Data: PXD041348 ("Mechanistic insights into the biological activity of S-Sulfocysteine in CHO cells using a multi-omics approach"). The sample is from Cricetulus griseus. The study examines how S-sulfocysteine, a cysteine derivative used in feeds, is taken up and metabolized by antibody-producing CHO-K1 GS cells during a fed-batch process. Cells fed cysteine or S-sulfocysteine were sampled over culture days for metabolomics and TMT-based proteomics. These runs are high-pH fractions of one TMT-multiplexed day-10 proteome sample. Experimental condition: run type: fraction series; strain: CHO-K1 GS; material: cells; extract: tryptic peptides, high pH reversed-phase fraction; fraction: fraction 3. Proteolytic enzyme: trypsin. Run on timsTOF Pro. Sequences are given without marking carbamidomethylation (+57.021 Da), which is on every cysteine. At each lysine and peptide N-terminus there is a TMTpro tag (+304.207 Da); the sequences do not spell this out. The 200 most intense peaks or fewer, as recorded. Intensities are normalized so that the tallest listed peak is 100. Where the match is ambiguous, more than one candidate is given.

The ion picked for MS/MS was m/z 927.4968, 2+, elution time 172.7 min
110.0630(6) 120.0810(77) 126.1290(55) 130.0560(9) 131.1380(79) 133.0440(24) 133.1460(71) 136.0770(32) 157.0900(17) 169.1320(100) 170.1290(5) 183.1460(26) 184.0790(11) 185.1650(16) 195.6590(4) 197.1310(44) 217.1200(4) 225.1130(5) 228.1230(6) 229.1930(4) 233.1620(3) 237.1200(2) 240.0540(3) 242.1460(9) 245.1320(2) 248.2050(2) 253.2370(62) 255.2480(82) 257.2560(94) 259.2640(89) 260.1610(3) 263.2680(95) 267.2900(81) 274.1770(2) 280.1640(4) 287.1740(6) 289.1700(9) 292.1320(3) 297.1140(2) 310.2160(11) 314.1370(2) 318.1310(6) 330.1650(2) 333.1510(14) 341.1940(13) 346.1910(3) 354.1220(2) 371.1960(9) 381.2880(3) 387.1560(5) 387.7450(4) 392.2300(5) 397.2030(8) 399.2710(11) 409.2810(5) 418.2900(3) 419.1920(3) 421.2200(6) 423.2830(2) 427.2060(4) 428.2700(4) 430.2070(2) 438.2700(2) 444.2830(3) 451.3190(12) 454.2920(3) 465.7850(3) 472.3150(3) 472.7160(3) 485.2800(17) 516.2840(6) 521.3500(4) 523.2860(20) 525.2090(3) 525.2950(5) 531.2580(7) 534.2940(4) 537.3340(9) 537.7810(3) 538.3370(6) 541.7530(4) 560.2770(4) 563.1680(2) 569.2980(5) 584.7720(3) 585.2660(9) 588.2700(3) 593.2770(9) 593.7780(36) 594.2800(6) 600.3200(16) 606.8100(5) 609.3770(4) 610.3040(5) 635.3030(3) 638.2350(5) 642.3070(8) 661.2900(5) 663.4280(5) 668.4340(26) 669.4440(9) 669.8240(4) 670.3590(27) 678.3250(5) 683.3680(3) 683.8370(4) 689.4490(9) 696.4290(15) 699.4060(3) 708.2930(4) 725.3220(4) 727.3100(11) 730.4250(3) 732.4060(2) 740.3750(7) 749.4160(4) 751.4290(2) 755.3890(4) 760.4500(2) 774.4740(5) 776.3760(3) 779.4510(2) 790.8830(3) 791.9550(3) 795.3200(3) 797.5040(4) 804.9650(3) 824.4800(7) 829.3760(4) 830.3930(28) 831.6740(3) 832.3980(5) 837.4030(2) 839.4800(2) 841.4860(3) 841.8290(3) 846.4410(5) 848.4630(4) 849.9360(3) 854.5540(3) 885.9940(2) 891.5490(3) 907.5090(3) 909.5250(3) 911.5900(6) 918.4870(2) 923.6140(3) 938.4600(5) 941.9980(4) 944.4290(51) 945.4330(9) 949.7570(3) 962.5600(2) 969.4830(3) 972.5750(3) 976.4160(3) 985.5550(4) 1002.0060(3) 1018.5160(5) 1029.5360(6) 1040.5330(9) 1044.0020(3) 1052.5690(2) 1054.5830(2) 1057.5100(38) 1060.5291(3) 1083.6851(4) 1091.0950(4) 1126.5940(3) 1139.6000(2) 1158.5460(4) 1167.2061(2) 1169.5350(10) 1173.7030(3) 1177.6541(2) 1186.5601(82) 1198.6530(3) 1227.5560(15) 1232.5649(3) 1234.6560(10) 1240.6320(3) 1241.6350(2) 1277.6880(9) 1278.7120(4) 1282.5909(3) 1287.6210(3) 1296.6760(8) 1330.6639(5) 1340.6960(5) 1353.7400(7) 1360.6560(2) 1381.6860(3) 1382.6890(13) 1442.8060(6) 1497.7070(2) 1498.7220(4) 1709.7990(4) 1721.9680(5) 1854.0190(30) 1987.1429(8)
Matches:
  SMFCNLEPVLVQL | high, 99%
Chemical formula: C77[13C]7H137N17[15N]2O23S2
Calculated monoisotopic mass: 1852.9752 Da
Error: +2.1 ppm
Share of listed intensity explained: 28%
Bond coverage: 8 of 12
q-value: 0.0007
Matched peaks:
* 120.0810 = immonium F
* 126.1290 = reporter
* 131.1380 = reporter
* 133.0440 = immonium C(cam)
* 133.1460 = reporter
* 260.1610 = y2
* 409.2810 = int(PVLV)
* 472.3150 = y4
* 523.2860 = b2
* 668.4340 = y6
* 670.3590 = b3
* 830.3930 = b4
* 918.4870 = p-H2O²⁺
* 944.4290 = b5
* 945.4330 = b5 iso1
* 1057.5100 = b6
* 1169.5350 = b7-NH3
* 1186.5601 = b7
* 1382.6890 = b9